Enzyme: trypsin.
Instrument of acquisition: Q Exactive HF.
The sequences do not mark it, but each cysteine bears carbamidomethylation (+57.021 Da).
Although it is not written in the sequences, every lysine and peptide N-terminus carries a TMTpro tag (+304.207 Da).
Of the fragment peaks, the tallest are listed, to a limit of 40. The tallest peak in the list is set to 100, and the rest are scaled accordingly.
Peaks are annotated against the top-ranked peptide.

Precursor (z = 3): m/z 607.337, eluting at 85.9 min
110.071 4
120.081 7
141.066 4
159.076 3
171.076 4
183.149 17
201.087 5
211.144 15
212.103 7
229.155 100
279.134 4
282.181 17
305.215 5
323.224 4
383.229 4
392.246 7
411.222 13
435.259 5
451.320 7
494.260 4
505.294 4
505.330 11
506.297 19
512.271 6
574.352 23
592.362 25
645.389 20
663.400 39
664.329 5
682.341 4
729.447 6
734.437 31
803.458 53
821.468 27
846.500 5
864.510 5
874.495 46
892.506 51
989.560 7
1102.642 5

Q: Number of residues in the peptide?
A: A total of 16 residues.

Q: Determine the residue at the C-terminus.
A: It is leucine or isoleucine (L/I).

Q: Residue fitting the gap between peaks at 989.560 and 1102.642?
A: A gap of 113.082 fits leucine or isoleucine (L/I), residue mass 113.084.

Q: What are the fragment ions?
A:
  229.155 y2
  392.246 b1
  505.330 b2
  592.362 b3
  663.400 b4
  734.437 b5
  821.468 b6
  892.506 b7
  989.560 b8
  1102.642 b9
  211.144 y2-18
  574.352 b3-18
  645.389 b4-18
  803.458 b6-18
  874.495 b7-18
  864.510 a7
  141.066 SA-18 internal
  159.076 SA internal
  201.087 AE internal
  282.181 APL internal
  411.222 PLAE internal
  512.271 PLAET internal
  305.215 tag ion

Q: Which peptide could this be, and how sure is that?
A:
- SLSAASAPLAETSTPL (confidence 0.99)

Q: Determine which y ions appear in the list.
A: y2.

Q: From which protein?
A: ProSAAS (Pcsk1n, Q9QXU9), residues 42 to 57.

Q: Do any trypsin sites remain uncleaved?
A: Zero.

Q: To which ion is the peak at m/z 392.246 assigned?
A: The signal at m/z 392.246 is annotated b1: the first residue (S), charge 1+.